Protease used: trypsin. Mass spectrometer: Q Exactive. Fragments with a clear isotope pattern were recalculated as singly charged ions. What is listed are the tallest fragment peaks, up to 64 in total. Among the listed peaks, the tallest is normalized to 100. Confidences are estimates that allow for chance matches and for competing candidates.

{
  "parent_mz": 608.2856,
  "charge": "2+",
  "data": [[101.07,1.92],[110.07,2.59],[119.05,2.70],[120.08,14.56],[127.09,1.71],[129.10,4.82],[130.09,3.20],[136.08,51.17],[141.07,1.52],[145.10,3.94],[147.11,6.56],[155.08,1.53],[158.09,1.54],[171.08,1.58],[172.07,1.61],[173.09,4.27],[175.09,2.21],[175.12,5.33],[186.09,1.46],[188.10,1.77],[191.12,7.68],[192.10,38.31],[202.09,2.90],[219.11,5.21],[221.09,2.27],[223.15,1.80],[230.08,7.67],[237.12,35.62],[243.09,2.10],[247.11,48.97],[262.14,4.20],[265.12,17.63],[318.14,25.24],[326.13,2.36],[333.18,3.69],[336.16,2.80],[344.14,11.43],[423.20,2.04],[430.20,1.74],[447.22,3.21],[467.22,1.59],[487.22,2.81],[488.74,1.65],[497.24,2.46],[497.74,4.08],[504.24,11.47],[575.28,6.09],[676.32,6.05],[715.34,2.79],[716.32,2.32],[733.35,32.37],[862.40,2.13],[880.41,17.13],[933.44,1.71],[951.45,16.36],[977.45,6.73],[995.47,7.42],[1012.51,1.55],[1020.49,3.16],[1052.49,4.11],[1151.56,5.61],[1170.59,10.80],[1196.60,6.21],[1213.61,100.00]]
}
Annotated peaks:
imm. F: 120.08
y1-H2O: 129.10
y1-NH3: 130.09
imm. Y: 136.08
internal-TA-CO: 145.10
y1: 147.11
internal-TA-H2O: 155.08
internal-NA-CO: 158.09
internal-GN: 172.07
internal-TA: 173.09
internal-NA: 186.09
internal-AF-CO: 191.12
internal-AF: 219.11
a2: 237.12
b2-H2O: 247.11
y2: 262.14
b2: 265.12
b3-H2O: 318.14
y3: 333.18
b3: 336.16
y4: 447.22
y10-H2O++: 467.22
y5: 504.24
y6: 575.28
y7: 676.32
y8-H2O: 715.34
y8-NH3: 716.32
y8: 733.35
y9-H2O: 862.40
y9: 880.41
y10-H2O: 933.44
y10: 951.45
y11: 1052.49
Sequences that fit:
* YTAFGTAGNADK (0.99)
PTMs: none
Molecular formula: C53H78N14O19
Bonds covered: 11 of 11
Neutral mass: 1214.557 Da
Order taken from the database: none